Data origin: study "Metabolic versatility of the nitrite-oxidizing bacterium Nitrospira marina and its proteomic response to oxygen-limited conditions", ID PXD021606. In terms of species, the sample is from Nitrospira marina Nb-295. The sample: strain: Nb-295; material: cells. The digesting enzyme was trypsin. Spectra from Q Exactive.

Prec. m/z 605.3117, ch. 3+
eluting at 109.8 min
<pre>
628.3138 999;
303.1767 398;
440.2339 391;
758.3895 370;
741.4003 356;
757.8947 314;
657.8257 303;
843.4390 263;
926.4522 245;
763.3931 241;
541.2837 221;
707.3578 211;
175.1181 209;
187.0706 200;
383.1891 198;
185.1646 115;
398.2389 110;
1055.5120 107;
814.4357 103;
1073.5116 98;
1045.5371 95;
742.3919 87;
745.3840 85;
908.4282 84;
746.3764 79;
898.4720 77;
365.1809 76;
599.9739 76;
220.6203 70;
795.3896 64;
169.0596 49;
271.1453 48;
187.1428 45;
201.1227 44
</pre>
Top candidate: no confident match
Observed mass: 1812.913 Da